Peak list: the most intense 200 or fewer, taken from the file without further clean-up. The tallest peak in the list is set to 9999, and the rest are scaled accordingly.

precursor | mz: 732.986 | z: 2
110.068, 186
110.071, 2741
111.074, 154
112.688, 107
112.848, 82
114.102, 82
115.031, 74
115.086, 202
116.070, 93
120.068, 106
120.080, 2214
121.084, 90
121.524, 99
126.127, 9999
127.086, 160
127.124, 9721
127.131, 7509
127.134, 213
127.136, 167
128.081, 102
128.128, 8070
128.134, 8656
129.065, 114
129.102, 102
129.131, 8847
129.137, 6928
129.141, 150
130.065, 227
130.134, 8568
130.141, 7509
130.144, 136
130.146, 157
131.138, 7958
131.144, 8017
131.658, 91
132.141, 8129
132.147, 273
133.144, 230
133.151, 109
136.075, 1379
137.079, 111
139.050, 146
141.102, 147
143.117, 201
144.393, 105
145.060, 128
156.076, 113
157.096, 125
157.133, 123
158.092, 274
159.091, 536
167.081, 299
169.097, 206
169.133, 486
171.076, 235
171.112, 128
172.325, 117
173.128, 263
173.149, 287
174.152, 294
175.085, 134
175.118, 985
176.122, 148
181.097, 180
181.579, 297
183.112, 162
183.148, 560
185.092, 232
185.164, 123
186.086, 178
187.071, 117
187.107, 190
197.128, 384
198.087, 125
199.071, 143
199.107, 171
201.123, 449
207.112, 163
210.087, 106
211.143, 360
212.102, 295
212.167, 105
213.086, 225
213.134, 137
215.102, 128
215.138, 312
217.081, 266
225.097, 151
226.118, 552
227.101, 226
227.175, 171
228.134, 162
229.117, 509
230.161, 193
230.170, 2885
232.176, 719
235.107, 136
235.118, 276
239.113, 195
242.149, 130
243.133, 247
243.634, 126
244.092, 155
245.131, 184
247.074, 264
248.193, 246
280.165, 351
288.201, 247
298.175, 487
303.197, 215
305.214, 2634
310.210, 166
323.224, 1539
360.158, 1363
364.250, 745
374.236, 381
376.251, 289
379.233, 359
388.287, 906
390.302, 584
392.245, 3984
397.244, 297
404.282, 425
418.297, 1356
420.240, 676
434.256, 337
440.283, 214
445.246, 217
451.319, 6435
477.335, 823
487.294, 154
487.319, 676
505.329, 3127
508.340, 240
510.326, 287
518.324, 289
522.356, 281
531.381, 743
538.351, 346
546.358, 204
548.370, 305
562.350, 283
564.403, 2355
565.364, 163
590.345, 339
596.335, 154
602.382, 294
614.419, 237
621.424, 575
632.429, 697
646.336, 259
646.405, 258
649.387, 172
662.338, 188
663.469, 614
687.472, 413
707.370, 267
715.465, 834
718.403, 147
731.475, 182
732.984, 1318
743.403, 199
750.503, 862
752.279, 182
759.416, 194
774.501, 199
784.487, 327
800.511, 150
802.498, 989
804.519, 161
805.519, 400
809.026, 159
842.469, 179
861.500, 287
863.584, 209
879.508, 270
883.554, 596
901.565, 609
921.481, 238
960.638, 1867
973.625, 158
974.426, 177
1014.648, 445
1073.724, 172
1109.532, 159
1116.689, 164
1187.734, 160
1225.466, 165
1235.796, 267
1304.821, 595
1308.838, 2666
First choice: [TMTpro]-SLPLSVLK[TMTpro]
Assignment confidence: 0.99
Elemental formula: C56[13C]14H123N11[15N]4O17 | Theoretical neutral mass: 1463.9572 Da | Share of listed intensity explained: 73% | Bonds covered: 7 of 7 | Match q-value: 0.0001
Annotated peaks:
126.127 → reporter
127.124 → reporter
127.131 → reporter
127.134 → reporter
127.136 → reporter
128.128 → reporter
128.134 → reporter
129.131 → reporter
129.137 → reporter
129.141 → reporter
130.134 → reporter
130.141 → reporter
130.144 → reporter
130.146 → reporter
131.138 → reporter
131.144 → reporter
132.141 → reporter
132.147 → reporter
133.144 → reporter
133.151 → reporter
280.165 → internal PLS-H2O
298.175 → internal PLS
305.214 → intact tag
364.250 → a1
392.245 → b1
397.244 → internal PLSV
451.319 → y1
477.335 → a2
487.319 → b2-H2O
505.329 → b2
510.326 → internal PLSVL
564.403 → y2
602.382 → b3
663.469 → y3
687.472 → a4
715.465 → b4
732.984 → prec^2+
750.503 → y4
774.501 → a5
784.487 → b5-H2O
802.498 → b5
863.584 → y5
883.554 → b6-H2O
901.565 → b6
960.638 → y6
1014.648 → b7
1073.724 → y7

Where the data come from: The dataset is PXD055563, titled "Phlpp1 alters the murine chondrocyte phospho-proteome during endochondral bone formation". Taxon: Mus musculus. The sample: material: chondrocytes; extract: total protein (unenriched); fraction: 11. Proteins were cut into peptides with trypsin. Instrument: Orbitrap Fusion Lumos.